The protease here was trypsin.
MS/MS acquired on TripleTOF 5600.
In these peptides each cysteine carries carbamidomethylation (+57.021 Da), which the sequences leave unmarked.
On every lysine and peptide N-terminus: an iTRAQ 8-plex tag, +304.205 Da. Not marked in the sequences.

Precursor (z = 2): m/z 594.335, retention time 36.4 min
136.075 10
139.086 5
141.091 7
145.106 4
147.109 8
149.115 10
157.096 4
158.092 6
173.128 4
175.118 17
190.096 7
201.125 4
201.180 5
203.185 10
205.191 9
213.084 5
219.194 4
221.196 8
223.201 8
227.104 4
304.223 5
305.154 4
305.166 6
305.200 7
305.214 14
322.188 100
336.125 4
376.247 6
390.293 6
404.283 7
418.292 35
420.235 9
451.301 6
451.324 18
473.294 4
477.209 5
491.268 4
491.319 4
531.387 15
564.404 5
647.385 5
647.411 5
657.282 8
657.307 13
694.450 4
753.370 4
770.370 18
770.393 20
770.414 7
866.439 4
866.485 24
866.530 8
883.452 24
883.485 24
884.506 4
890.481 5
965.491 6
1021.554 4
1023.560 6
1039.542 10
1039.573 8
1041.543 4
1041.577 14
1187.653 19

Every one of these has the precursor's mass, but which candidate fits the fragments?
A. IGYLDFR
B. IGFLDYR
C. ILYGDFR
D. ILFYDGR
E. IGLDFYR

It's C: ILYGDFR. A count of matched b and y ions gives 5 for A, 3 for B, 8 for C, 5 for D and 3 for E.

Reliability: strong, 95%
Annotated peaks:
m/z 175.12: y1
m/z 322.19: y2
m/z 657.31: y5
m/z 770.39: y6
m/z 418.29: b1
m/z 531.39: b2
m/z 694.45: b3
m/z 866.49: b5
m/z 158.09: y1-NH3
m/z 305.17: y2-NH3
m/z 477.21: y4-NH3
m/z 753.37: y6-NH3
m/z 136.08: Imm-Y
m/z 305.21: tag ion